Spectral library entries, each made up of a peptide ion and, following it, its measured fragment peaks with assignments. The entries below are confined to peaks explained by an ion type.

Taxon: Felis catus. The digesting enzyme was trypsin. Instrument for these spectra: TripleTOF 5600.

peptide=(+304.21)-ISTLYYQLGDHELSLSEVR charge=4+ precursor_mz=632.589
110.072 14 imm(H)
136.076 100 imm(Y)
175.122 14 y1+
274.185 16 y2+
418.289 30 b1+
439.160 10 internal GDHE
487.311 19 b2-H2O+
490.264 11 y4+
505.329 10 b2+
588.358 33 b3-H2O+
603.348 10 y5+
606.380 15 b3+
690.384 21 y6+
719.457 15 b4+
803.470 17 y7+
914.479 10 y8-H2O+
932.494 15 y8+
1069.568 7 y9+
1241.630 15 y11+
1354.703 7 y12+
1465.755 8 y13-NH3+
Confidence: very strong

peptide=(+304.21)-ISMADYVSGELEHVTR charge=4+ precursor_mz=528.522
136.076 100 imm(Y)
175.116 18 y1+
375.242 20 y3+
390.303 11 a1+
418.305 41 b1+
487.323 18 b2-H2O+
505.335 27 b2+
512.284 21 y4+
608.377 12 a3+
641.339 32 y5+
707.404 13 b4+
754.423 32 y6+
822.448 14 b5+
1027.514 22 y9+
1126.572 24 y10+
Confidence: very strong